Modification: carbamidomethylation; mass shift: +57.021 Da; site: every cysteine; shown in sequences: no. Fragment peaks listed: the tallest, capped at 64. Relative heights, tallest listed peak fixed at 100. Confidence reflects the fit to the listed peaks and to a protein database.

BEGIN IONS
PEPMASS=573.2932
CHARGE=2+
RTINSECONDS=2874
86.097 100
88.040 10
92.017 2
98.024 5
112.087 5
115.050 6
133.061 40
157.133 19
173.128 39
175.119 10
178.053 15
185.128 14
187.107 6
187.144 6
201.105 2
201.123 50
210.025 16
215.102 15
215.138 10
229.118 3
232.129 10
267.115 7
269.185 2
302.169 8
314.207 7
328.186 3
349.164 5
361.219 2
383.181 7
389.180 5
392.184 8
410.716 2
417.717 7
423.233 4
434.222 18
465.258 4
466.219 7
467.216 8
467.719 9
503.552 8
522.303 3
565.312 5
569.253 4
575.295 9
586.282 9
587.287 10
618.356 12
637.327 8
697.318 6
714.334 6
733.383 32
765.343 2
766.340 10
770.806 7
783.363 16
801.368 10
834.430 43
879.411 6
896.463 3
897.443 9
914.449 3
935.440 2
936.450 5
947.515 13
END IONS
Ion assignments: y1 at 133.06 | y2 at 232.13 | b2 at 185.13 | b6 at 586.28 | b7 at 714.33 | b8 at 801.37 | b9 at 914.45 | y1-H2O at 115.05 | y2-NH3 at 215.10 | y3-NH3 at 328.19 | b6-NH3 at 569.25 | b7-NH3 at 697.32 | b8-H2O at 783.36 | a2 at 157.13 | imm(L/I) at 86.10 | imm(D) at 88.04
Leading candidate: ALTDNAQSLVN
Certainty: firm, 99%
Theoretical neutral mass: 1144.5724 Da
Mass error: -0.5 ppm
Explained intensity: 37%
Bond coverage: 6 of 10
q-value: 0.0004
Protein match: C-phycocyanin alpha subunit (cpcA, Q54715)
Protein positions: 43-53
Neutral mass: 1144.572 Da
Residues the ladder does not order: A1-L2, T3-A6

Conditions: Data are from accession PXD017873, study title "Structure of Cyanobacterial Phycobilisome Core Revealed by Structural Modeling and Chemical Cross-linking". The material is from Synechocystis sp. PCC 6803 substr. GT-S. The study aims to model the structure of the cyanobacterial phycobilisome core and its coupling to the photosystems. Isolated phycobilisome core preparations were cross-linked with an isotope-coded cross-linker, and the cross-links were identified by mass spectrometry. The cross-link restraints were combined with homology modeling. Experimental condition: treatment: BS3 chemical cross-linking. The proteins had been digested by trypsin. MS instrument: Q Exactive HF.